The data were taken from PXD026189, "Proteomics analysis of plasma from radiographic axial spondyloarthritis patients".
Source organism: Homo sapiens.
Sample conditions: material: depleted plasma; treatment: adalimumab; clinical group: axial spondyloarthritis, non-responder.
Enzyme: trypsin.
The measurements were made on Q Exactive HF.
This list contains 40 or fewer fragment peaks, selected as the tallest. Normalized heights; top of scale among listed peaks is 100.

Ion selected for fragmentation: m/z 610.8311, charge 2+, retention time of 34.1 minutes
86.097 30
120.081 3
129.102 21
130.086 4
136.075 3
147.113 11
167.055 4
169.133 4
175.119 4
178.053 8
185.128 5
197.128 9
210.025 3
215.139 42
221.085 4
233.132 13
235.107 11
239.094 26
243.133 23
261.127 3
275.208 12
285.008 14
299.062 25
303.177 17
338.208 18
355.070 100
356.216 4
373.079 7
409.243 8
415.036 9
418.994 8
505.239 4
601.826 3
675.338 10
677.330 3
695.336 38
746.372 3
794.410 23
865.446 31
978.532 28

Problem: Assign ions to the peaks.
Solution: 147.11 (y1 +K), 275.21 (y2 +K), 695.34 (y6), 794.41 (y7 +V), 865.45 (y8 +A), 978.53 (y9 +L), 243.13 (b2 +EI), 356.22 (b3 +L), 129.10 (y1-H2O), 130.09 (y1-NH3), 677.33 (y6-H2O), 338.21 (b3-H2O), 409.24 (b4-H2O), 215.14 (a2), 601.83 (precursor-H2O^2+), 185.13 (internal LA), 86.10 (imm(L/I))

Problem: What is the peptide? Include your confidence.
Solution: EILAVSMSDKK, probability 99%

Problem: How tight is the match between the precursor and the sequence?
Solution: That is an error of -0.5 ppm, since the calculated m/z is 610.8314.

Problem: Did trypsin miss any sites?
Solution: Yes, 1; the enzyme did not cut after K10.